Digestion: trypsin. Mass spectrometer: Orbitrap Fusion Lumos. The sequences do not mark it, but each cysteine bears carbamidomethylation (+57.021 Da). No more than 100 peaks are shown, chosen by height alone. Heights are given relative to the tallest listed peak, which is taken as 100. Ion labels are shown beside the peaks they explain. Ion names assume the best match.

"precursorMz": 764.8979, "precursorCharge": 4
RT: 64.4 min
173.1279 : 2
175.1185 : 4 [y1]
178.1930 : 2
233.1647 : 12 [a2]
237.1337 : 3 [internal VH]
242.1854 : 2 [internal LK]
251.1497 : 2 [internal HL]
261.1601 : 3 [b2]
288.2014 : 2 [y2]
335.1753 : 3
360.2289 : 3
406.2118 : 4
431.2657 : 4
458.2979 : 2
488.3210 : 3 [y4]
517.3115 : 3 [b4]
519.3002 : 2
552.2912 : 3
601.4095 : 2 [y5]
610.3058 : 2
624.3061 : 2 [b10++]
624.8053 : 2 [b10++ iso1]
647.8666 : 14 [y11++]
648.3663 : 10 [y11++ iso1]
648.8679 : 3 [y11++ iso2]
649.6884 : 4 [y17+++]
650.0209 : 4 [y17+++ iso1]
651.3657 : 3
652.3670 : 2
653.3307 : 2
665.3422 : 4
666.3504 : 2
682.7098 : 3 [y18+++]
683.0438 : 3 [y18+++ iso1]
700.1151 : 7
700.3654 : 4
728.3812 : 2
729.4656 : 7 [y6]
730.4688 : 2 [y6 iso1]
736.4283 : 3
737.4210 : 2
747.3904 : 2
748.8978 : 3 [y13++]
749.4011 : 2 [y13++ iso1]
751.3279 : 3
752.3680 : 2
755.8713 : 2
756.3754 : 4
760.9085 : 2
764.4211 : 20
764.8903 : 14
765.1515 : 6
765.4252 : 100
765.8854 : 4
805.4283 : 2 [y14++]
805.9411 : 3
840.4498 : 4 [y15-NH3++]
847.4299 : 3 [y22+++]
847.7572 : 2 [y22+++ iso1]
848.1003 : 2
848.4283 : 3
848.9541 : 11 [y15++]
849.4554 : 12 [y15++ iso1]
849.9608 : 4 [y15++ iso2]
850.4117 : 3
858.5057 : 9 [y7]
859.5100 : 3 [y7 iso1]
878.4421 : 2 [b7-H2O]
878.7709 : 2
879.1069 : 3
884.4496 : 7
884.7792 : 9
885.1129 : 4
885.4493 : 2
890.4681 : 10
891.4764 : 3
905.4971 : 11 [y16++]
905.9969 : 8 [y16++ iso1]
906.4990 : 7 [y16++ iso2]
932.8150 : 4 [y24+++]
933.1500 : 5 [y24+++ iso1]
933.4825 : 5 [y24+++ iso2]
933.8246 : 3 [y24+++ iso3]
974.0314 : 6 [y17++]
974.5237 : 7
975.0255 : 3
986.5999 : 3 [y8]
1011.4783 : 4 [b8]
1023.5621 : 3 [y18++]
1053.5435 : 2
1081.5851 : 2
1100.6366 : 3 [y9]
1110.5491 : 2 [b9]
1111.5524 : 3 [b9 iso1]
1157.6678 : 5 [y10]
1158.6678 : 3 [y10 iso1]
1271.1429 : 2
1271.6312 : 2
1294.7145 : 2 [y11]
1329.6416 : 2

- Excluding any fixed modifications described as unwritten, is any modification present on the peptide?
  No modification to report.

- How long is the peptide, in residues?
  Its length is 26 residues.

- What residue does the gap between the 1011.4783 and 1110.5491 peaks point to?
  The gap is 99.0708, which matches valine (V), residue mass 99.0684.

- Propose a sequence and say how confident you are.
  FLKQDTYDVHLSLSDHGNKEQLTVIR (confidence 99%)

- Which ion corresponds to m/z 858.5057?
  m/z 858.5057 = y7; the last 7 residues (EQLTVIR), charge 1+.

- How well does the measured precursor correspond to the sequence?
  m/z calculated: 764.9005. Resulting error: -3.3 ppm.